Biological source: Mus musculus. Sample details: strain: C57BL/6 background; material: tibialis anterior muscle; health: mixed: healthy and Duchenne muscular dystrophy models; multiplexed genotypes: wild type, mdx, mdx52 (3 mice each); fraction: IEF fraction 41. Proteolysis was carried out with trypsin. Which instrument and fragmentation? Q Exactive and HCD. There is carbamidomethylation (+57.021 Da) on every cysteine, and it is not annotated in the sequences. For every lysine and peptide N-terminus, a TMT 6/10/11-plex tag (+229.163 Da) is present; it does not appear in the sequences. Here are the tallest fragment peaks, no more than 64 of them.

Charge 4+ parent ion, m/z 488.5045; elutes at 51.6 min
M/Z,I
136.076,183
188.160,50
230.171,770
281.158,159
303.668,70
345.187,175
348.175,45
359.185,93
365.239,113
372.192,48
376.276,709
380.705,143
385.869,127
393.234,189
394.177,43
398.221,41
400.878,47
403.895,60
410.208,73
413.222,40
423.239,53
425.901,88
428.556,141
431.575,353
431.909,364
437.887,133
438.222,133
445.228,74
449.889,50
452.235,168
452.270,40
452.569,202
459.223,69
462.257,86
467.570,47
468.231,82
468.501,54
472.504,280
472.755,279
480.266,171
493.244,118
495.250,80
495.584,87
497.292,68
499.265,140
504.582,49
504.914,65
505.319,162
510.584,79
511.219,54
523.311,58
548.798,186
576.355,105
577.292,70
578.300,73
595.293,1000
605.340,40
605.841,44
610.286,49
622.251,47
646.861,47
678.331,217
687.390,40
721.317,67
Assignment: no peptide assigned